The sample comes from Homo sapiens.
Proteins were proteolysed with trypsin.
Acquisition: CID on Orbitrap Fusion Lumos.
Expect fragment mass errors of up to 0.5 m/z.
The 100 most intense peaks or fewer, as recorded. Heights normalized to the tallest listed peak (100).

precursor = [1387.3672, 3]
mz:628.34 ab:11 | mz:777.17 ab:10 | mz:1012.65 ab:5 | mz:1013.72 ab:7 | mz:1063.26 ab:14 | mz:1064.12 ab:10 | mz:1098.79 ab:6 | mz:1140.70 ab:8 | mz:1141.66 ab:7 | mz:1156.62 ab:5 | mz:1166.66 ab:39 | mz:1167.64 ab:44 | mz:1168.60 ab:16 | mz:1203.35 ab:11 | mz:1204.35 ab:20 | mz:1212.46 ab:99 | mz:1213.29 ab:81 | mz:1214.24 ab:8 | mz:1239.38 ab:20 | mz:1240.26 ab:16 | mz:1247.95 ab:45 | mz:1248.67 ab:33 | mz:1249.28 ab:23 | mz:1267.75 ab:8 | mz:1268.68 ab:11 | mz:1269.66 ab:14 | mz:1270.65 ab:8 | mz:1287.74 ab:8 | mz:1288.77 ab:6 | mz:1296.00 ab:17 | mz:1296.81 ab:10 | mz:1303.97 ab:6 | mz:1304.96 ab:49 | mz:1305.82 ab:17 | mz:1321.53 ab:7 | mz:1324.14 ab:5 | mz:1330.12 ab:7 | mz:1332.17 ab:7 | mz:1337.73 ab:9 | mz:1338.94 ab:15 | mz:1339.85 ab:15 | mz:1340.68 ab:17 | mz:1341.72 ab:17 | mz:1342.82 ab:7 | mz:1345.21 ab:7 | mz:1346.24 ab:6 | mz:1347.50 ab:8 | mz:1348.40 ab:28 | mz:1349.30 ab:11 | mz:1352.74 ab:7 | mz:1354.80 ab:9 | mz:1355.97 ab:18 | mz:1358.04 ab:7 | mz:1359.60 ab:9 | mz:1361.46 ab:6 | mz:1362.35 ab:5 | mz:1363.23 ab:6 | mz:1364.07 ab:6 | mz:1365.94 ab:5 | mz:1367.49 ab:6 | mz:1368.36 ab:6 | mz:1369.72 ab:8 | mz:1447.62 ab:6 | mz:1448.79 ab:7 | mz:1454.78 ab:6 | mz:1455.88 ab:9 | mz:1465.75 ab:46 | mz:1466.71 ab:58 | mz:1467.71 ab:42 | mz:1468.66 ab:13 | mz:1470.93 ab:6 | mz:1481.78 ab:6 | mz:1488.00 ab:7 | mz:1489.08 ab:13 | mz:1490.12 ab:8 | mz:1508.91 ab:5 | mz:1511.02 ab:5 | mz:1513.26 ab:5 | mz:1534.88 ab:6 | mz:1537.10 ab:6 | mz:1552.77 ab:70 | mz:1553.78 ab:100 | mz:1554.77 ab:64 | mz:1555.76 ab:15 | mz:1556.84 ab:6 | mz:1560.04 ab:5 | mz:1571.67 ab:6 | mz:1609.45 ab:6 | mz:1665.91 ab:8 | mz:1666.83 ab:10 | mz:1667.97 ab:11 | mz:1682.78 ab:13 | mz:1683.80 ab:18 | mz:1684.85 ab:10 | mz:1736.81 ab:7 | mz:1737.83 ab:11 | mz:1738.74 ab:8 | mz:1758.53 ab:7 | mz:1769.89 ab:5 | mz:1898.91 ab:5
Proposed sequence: [+304.2071]-TLYEEAEEANDLSQQVANLAISPTTPGPTWPGDALR as its M+1 isotope (confidence 0.40); else [+304.2071]-TLYEEAEEANDLSQ[+0.9840]QVANLAISPTTPGPTWPGDALR (confidence 0.20); else [+304.2071]-TLYEEAEEANDLSQQ[+0.9840]VANLAISPTTPGPTWPGDALR (confidence 0.10); else [+304.2071]-TLYEEAEEANDLSQQVAN[+0.9840]LAISPTTPGPTWPGDALR (confidence 0.10); else something else (confidence 0.20)
Matched peaks (best match):
mz,ion
628.34,y6
1012.65,y9 +PTW
1166.66,y11 +PG
1267.75,y12 +T
1465.75,y14 +PT
1552.77,y15 +S
777.17,y15²⁺
1736.81,y17 +AI
1239.38,y24²⁺
1296.00,y25²⁺ +L
1140.70,b7
1269.66,b8 +E
1340.68,b9 +A
1454.78,b10 +N
1682.78,b12 +DL
1769.89,b13 +S
1063.26,b16²⁺ +QQV
1212.46,b19²⁺ +ANL
1247.95,b20²⁺ +A
1347.50,b22²⁺ +IS
1448.79,y14-NH3
1203.35,b19-H2O²⁺
1338.94,b22-H2O²⁺
1141.66,b7 M+1
1270.65,b8 M+1
1341.72,b9 M+1